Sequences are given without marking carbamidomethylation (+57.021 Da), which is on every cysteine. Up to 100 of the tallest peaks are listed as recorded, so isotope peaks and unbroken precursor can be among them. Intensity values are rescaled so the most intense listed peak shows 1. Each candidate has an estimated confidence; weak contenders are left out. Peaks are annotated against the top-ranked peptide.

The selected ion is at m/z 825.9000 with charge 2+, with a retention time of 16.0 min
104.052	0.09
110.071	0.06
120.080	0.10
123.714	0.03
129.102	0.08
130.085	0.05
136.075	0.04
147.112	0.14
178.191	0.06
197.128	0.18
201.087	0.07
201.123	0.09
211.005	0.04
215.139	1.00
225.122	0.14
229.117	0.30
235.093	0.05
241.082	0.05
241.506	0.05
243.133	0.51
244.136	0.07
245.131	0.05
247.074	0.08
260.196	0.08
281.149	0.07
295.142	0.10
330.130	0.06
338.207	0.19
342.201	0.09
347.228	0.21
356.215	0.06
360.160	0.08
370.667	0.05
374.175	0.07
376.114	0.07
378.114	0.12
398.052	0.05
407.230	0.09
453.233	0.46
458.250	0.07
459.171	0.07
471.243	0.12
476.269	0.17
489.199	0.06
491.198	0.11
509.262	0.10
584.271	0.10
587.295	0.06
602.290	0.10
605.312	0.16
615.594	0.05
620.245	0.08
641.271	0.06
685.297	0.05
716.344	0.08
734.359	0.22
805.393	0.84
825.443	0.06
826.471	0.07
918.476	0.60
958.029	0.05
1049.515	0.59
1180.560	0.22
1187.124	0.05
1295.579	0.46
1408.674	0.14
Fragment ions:
  104.052 immonium M
  129.102 y1-H2O
  130.085 y1-NH3
  147.112 y1
  201.087 internal AE
  201.123 internal SL
  215.139 a2
  225.122 b2-H2O
  229.117 internal LD
  243.133 b2
  244.136 b2 isotope
  245.131 internal MI
  247.074 internal DM
  260.196 y2
  330.130 internal AEE
  338.207 b3-H2O
  342.201 internal LLD
  347.228 y3
  356.215 b3
  360.160 internal LDM
  378.114 internal DMM
  453.233 b4-H2O
  459.171 internal AEEE
  471.243 b4
  476.269 y4
  491.198 internal LDMM
  584.271 b5-H2O
  602.290 b5
  605.312 y5
  716.344 y6-H2O
  734.359 y6
  805.393 y7
  918.476 y8
  1049.515 y9
  1180.560 y10
  1295.579 y11
  1408.674 y12
Putative IDs:
1. ELLDMMIAEEESLK (prob. 0.99)
Elemental formula: C70H119N15O26S2
Calculated monoisotopic mass: 1649.7892 Da
Matched intensity: 81%
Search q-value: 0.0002
Neutral mass: 1649.785 Da

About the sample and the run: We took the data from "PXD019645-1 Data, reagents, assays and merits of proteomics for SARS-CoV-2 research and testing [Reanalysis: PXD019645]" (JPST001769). Protein digestion was performed with trypsin. Analysis was carried out on Orbitrap Fusion Lumos.